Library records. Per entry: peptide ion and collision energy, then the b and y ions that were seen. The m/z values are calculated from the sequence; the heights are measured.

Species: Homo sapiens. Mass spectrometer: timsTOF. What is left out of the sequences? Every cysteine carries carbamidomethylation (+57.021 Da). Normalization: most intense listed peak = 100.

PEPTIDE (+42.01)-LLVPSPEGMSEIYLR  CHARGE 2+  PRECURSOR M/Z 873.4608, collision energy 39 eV
269.186 (86) "b(2)"
288.203 (44) "y(2)"
368.254 (100) "b(3)"
465.307 (18) "b(4)"
552.339 (40) "b(5)"
693.393 (36) "y(5)"
780.425 (33) "y(6)"
835.456 (90) "b(8)"
966.496 (33) "b(9)"
968.487 (48) "y(8)"
1053.529 (35) "b(10)"
1097.530 (22) "y(9)"
1194.582 (11) "y(10)"
1281.614 (23) "y(11)"
1378.667 (29) "y(12)"
1477.736 (17) "y(13)"
1571.803 (25) "b(14)"

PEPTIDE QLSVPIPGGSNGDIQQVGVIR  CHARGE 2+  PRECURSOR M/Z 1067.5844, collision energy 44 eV
428.250 (100) "b(4)"
444.293 (58) "y(4)"
525.303 (55) "b(5)"
543.361 (47) "y(5)"
638.387 (57) "b(6)"
671.420 (33) "y(6)"
792.461 (58) "b(8)"
936.515 (53) "b(10)"
1198.654 (48) "y(11)"
1285.686 (62) "y(12)"
1335.690 (68) "b(14)"
1342.707 (49) "y(13)"
1399.729 (24) "y(14)"
1496.782 (40) "y(15)"
1591.807 (26) "b(16)"

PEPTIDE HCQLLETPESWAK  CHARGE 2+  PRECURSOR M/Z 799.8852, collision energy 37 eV
298.097 (69) "b(2)"
404.229 (48) "y(3)"
426.155 (45) "b(3)"
491.261 (71) "y(4)"
539.240 (57) "b(4)"
620.304 (87) "y(5)"
652.324 (59) "b(5)"
717.357 (100) "y(6)"
781.366 (48) "b(6)"
818.404 (27) "y(7)"
882.414 (34) "b(7)"
947.447 (34) "y(8)"
1060.531 (41) "y(9)"
1108.509 (31) "b(9)"
1173.615 (45) "y(10)"
1195.541 (51) "b(10)"
1301.674 (87) "y(11)"
1381.620 (32) "b(11)"
1452.658 (39) "b(12)"
1461.704 (67) "y(12)"